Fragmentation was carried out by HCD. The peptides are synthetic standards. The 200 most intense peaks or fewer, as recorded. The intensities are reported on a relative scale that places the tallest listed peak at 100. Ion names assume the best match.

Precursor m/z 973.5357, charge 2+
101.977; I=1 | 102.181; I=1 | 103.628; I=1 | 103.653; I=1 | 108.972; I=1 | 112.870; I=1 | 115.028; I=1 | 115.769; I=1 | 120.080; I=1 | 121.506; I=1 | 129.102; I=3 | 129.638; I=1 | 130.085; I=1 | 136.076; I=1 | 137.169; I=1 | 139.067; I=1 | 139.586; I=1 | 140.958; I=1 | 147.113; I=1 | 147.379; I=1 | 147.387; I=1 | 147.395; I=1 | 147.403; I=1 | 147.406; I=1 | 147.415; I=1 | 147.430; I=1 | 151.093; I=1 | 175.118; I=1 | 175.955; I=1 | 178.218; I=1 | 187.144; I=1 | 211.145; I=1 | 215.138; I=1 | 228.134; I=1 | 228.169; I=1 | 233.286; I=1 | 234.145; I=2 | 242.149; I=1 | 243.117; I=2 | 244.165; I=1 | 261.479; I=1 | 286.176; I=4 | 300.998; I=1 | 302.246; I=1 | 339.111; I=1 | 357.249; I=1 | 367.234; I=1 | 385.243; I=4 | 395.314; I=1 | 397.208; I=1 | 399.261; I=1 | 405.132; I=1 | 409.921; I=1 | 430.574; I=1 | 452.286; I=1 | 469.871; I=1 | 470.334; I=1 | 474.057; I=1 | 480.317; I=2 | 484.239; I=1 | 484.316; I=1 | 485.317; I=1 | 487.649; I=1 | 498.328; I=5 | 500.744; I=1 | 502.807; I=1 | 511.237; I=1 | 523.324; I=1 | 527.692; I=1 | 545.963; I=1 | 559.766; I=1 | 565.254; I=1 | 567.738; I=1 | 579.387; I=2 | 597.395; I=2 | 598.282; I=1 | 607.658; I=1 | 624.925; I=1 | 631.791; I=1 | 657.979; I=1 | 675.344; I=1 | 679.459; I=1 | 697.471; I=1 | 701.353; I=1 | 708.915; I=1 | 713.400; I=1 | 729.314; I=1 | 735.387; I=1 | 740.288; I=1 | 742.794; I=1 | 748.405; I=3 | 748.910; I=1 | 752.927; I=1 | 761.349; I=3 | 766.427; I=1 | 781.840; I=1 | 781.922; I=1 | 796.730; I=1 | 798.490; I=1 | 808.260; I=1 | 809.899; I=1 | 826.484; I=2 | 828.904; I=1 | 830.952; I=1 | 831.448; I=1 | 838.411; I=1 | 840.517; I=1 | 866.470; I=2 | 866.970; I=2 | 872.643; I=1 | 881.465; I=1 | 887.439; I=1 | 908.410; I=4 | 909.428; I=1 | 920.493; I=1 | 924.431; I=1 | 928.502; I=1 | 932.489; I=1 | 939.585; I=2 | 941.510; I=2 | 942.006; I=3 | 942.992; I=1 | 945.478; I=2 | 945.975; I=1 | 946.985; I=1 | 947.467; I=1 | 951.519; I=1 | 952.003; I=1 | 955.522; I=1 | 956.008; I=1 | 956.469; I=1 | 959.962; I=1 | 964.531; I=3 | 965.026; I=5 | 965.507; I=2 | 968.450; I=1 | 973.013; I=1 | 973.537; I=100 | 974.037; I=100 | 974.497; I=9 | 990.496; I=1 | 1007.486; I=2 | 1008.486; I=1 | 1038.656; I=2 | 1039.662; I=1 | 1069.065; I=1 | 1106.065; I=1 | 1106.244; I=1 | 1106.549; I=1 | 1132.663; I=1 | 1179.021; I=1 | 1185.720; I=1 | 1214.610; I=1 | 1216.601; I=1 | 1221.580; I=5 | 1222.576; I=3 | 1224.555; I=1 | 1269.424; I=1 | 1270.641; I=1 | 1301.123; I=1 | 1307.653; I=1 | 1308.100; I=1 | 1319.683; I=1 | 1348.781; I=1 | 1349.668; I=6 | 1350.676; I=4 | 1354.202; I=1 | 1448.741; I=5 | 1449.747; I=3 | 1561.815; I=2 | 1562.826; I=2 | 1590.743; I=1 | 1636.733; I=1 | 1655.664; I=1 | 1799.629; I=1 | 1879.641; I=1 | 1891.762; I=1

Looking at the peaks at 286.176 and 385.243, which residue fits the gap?
Taking the difference yields 99.067, in agreement with valine (V), residue mass 99.068.

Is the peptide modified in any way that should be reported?
No, none.

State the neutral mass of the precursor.
1945.057 Da, i.e. (m/z − 1.00728) × 2.

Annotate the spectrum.
mz,ion
147.113,y1
234.145,y2
397.208,y3
484.239,y4
598.282,y5
761.349,y6
908.410,y7
1007.486,y8
1106.549,y9
1221.580,y10
1349.668,y11
675.344,y11^2+
1448.741,y12
1561.815,y13
830.952,y14^2+
866.470,y15^2+
215.138,b2
286.176,b3
385.243,b4
498.328,b5
597.395,b6
840.517,b8
939.585,b9
1038.656,b10
1185.720,b11
1348.781,b12
129.102,y1-H2O
130.085,y1-NH3
367.234,b4-H2O
480.317,b5-H2O
579.387,b6-H2O
766.427,b14-H2O^2+
187.144,a2
357.249,a4
470.334,a5
964.531,prec-H2O^2+
965.026,prec-NH3^2+
973.537,prec^2+
228.169,int VK
120.080,immonium F
136.076,immonium Y
831.448,y14^2+ M+1
866.970,y15^2+ M+1
974.037,prec^2+ M+1
1008.486,y8 M+1
1039.662,b10 M+1
1222.576,y10 M+1
1350.676,y11 M+1
1449.747,y12 M+1
1562.826,y13 M+1

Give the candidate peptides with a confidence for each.
TLAVLVKDVVFYNSYSK, 99%

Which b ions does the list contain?
b2, b3, b4, b5, b6, b8, b9, b10, b11 and b12.

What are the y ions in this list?
y1, y2, y3, y4, y5, y6, y7, y8, y9, y10, y11, y12, y13, y14 and y15.

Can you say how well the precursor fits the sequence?
The calculated m/z comes out at 973.5353, for an error of +0.4 ppm.

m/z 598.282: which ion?
m/z 598.282 corresponds to y5, i.e. the last 5 residues (NSYSK), charge 1+.